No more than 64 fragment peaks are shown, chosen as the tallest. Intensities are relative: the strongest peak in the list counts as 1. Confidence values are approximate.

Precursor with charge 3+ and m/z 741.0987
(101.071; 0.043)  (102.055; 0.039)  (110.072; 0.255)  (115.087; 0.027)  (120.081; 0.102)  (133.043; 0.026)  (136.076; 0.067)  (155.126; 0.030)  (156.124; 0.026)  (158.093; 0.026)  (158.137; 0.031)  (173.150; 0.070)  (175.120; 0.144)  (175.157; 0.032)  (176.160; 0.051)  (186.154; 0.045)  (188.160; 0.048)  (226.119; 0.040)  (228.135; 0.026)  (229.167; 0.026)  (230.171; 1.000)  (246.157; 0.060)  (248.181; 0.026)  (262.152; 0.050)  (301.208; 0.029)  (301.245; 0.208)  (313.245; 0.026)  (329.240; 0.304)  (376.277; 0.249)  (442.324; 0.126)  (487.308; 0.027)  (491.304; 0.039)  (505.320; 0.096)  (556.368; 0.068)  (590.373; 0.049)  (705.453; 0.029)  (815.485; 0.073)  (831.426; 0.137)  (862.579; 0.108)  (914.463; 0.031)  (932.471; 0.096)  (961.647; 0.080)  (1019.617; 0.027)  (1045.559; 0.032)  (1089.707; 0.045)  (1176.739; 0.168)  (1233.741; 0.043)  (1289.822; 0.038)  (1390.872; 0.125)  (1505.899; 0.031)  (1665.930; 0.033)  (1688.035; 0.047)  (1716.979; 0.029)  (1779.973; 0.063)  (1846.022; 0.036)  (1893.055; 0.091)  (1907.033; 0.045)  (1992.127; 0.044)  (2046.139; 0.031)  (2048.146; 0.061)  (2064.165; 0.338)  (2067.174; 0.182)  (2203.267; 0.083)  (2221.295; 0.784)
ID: [+229.1629]-VLNC[+57.0215]DTISQVK[+229.1629]EK[+229.1629] (0.99)
Chemical formula: C88[13C]12H172N21[15N]3O29S | Monoisotopic mass: 2220.2756 Da | Error: -0.6 ppm | Explained intensity: 64% | Backbone bonds with an ion: 12 of 12 | Protein's organism: Homo sapiens | Order not fixed by the main ion series: none
Peaks accounted for:
101.071  Q immonium
102.055  E immonium
133.043  C(cam) immonium
230.171  whole tag
301.245  a1
329.240  b1
376.277  y1
442.324  b2
487.308  y2-H2O
505.320  y2
556.368  b3
831.426  b5
862.579  y3
914.463  b6-H2O
932.471  b6
961.647  y4
1045.559  b7
1089.707  y5
1176.739  y6
1289.822  y7
1390.872  y8
1505.899  y9
1665.930  y10
1716.979  b11
1779.973  y11
1846.022  b12
1893.055  y12
2221.295  prec

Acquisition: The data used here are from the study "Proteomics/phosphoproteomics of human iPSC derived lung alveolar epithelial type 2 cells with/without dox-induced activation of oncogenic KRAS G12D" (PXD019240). Sample species: Homo sapiens. Recorded for this sample: strain: iPSC line with NKX2-1 GFP and SFTPC tdTomato reporters; material: iPSC-derived alveolar epithelial type 2 cells; genotype: doxycycline-inducible KRAS G12D in AAVS1; extract: whole proteome; tmt mix: doxycycline vs vehicle. Cleavage enzyme: trypsin. Instrument of acquisition: Q Exactive HF-X. Fragment peaks have been charge-reduced to 1+ wherever their charge could be determined.